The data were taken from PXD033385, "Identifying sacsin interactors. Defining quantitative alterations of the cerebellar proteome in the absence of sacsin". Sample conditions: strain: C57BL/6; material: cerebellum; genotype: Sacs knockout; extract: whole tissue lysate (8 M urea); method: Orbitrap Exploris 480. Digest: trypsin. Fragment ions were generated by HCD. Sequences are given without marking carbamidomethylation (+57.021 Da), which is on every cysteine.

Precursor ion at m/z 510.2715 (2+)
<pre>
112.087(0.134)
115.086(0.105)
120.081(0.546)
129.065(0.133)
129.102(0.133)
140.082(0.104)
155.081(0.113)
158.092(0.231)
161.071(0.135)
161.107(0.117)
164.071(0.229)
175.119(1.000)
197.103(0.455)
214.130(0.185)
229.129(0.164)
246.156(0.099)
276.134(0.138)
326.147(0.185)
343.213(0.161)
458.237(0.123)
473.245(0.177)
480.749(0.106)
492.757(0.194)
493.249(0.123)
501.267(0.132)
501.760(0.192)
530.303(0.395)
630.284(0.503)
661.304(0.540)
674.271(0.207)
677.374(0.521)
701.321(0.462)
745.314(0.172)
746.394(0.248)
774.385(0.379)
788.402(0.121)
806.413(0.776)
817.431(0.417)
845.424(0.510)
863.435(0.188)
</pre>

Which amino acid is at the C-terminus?
Arginine (R)

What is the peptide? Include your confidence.
GREFGNLAR
Certainty: 0.99
Other contenders: none close

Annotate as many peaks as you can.
112.09: Imm-R-NH3; 120.08: Imm-F; 158.09: y1-NH3; 175.12: y1; 197.10: b2-NH3; 214.13: b2; 229.13: y2-NH3; 246.16: y2; 326.15: b3-NH3; 473.25: y8-NH3++; 501.27: p-H2O++; 501.76: p-NH3++; 530.30: y5; 661.30: b6; 677.37: y6; 746.39: a7; 774.39: b7; 788.40: y7-H2O; 806.41: y7; 817.43: a8; 845.42: b8

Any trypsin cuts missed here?
Yes: after R2 (1 in all).

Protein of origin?
Cytochrome b-c1 complex subunit 8 (Uqcrq, Q9CQ69, Mus musculus), residues 2 to 10.

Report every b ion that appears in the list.
b2, b6, b7 and b8.